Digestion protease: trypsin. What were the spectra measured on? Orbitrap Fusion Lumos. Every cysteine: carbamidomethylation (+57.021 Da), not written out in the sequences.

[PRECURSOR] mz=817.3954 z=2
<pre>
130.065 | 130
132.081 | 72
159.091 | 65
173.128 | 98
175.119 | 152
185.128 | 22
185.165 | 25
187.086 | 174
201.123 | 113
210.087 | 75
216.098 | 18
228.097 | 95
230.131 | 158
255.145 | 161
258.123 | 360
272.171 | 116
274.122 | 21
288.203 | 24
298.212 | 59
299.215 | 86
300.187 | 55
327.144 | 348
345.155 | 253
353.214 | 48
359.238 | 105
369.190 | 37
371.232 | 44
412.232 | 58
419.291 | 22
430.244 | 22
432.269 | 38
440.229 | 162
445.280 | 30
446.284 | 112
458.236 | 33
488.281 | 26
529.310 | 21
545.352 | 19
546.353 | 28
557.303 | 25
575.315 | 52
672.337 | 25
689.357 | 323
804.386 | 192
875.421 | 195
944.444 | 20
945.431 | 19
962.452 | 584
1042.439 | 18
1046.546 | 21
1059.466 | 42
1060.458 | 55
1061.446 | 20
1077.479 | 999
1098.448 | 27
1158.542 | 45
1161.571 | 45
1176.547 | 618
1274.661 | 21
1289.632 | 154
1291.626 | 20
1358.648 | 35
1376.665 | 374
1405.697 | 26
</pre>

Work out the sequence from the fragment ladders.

Charge 2+ and m/z 817.3954 put the neutral mass of the precursor at 1632.776 Da.

y series, read from the C-terminus, beginning at water plus a proton (19.018):
y1 175.119: +156.101 = R
y2 288.203: +113.084 = L/I
y3 359.238: +71.035 = A
y4 488.281: +129.043 = E
y5 575.315: +87.034 = S
y6 689.357: +114.042 = N
y7 804.386: +115.029 = D
y8 875.421: +71.035 = A
y9 962.452: +87.031 = S
y10 1077.479: +115.027 = D
y11 1176.547: +99.068 = V
y12 1289.632: +113.085 = L/I
y13 1376.665: +87.033 = S
What is left from the last y ion to MH+: 257.12 = a mass that would fit A + W, or E + K, or E + Q

b series read N-terminus first; origin at a proton (1.007):
b2 258.123: +257.116 = a mass that would fit A + W, or E + Q
b3 345.155: +87.032 = S
b4 458.236: +113.081 = L/I
b5 557.303: +99.067 = V
b6 672.337: +115.034 = D
b(n) 945.431: +273.094 = a mass that would fit S + W
b(n) 1059.466: +114.035 = N

Reading, N- to C-terminus: (257.116 Da)SLVDSADNSEALR (unresolved stretches are given as masses). Any L could be I.

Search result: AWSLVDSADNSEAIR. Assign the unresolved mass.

257.116 Da is AW, whose residues add up to 257.116.
Whole peptide: calculated 1632.774 Da, measured 1632.776.

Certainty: high
Ions assigned:
159.091	imm(W)
173.128	int(SL-28)
175.119	y1
185.128	int(AI)
201.123	int(SL)
230.131	a2
258.123	b2
288.203	y2
327.144	b3-18
345.155	b3
359.238	y3
430.244	a4
440.229	b4-18
458.236	b4
488.281	y4
529.310	a5
557.303	b5
575.315	y5
672.337	b6
689.357	y6
804.386	y7
875.421	y8
944.444	y9-18
945.431	b9
962.452	y9
1042.439	b10-17
1059.466	b10
1060.458	y10-17
1077.479	y10
1158.542	y11-18
1176.547	y11
1289.632	y12
1358.648	y13-18
1376.665	y13